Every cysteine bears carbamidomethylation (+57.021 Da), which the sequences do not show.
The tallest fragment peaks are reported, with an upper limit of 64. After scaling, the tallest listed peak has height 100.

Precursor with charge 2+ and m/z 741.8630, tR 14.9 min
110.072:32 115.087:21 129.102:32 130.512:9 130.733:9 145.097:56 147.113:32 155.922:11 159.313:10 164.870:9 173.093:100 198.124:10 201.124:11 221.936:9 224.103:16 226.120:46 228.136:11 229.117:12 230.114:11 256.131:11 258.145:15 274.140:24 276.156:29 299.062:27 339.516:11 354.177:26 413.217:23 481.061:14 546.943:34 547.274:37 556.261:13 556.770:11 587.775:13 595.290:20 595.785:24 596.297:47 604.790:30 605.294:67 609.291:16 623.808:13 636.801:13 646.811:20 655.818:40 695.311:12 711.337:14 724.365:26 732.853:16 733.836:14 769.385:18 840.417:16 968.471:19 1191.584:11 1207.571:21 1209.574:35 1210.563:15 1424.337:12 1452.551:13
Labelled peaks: 147.113: y1+ +K; 276.156: y2+ +E; 413.217: y3+ +H; 769.385: y6+ +QEV; 840.417: y7+ +A; 968.471: y8+ +Q; 1209.574: y10+ +P(ox)Q; 605.294: y10++; 655.818: y11++ +T; 173.093: b2+ +TA; 274.140: b3+ +T; 1207.571: b11+; 129.102: y1-H2O+; 258.145: y2-H2O+; 1191.584: y10-H2O+; 596.297: y10-H2O++; 646.811: y11-H2O++; 256.131: b3-H2O+; 595.290: b11-H2O++; 595.785: b11-NH3++; 145.097: a2+; 732.853: precursor-H2O++; 201.124: internal-EV-CO; 229.117: internal-EV; 110.072: immonium H
Assignment: TATP(ox)QQAQEVHEK, probability 65%
Observed mass: 1481.711 Da

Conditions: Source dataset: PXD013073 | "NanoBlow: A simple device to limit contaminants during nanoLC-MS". Taxon: Mus musculus. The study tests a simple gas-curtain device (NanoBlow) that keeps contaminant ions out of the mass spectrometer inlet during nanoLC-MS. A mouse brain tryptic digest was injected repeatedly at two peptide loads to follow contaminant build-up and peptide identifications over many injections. Sample conditions: material: brain tryptic digest; dose: 100 ng peptide injected. Proteins were subjected to digestion with trypsin. Mass spectrometer Q Exactive, fragmentation HCD.